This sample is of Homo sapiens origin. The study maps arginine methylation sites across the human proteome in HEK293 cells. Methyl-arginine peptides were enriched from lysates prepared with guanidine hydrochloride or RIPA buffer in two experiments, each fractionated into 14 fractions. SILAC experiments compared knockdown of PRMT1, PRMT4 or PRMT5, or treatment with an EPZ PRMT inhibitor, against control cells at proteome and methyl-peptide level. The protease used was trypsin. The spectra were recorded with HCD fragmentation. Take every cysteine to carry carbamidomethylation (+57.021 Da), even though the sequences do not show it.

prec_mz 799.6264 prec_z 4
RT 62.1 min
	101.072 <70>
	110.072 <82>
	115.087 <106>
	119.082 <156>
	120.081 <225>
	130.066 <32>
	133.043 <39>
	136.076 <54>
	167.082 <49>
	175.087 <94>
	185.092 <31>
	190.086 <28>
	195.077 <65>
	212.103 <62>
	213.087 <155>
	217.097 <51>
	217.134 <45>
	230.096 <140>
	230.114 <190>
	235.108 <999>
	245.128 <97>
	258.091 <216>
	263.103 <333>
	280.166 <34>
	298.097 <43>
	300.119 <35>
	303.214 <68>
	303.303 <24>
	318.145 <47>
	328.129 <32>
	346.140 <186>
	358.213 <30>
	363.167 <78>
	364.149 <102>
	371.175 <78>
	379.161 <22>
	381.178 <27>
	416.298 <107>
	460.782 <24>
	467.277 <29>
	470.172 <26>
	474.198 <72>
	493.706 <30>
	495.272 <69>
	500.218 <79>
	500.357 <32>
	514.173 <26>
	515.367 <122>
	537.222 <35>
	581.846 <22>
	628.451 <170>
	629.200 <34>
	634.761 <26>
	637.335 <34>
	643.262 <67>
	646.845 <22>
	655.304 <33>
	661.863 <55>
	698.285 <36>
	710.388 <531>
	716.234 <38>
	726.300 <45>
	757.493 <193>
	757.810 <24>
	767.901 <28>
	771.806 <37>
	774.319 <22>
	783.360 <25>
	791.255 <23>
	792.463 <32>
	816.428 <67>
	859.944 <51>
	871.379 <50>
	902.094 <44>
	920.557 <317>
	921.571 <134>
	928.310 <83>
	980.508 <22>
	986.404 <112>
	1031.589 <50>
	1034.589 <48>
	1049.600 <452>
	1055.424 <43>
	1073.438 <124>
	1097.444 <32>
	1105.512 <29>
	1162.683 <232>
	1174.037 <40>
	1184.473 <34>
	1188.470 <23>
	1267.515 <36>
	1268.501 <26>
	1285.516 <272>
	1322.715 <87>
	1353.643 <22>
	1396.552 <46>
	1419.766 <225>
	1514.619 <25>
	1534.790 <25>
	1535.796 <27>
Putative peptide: DFTQPFIHCTDDSPDPCIEYELVLRK
How sure: 99%
PTMs: only the fixed ones; Calculated mass: 3194.4689 Da; Precursor mass error: +2.4 ppm; Explained intensity: 72%; Bonds covered: 18 of 25; Protein match: Translation initiation factor eIF2 assembly protein (CDC123, O75794); Residues: 143-168; Order taken from the database: D1-F2, P5-I7, C9-D12, R25-K26
Peak labels: {"303.21": "y2", "416.30": "y3", "515.37": "y4", "628.45": "y5", "757.49": "y6", "920.56": "y7", "460.78": "y7++", "1049.60": "y8", "1162.68": "y9", "581.85": "y9++", "1322.72": "y10", "661.86": "y10++", "1419.77": "y11", "710.39": "y11++", "1534.79": "y12", "767.90": "y12++", "816.43": "y13++", "859.94": "y14++", "1105.51": "y18++", "1174.04": "y19++", "902.09": "y22+++", "263.10": "b2", "364.15": "b3", "1031.59": "y8-H2O", "346.14": "b3-H2O", "474.20": "b4-H2O", "235.11": "a2", "167.08": "int SP-H2O", "185.09": "int SP", "212.10": "int TQ-H2O", "213.09": "int PD", "217.13": "int PF-CO", "230.10": "int PC-CO", "230.11": "int TQ", "245.13": "int PF", "258.09": "int PC", "298.10": "int HC", "300.12": "int DSP", "358.21": "int PFI", "371.18": "int PCI", "470.17": "int PDPC", "495.27": "int PFIH", "500.22": "int PCIE", "514.17": "int HCTD", "655.30": "int PFIHC", "101.07": "imm. Q", "110.07": "imm. H", "120.08": "imm. F", "133.04": "imm. C(cam)", "136.08": "imm. Y", "1535.80": "y12 M+1"}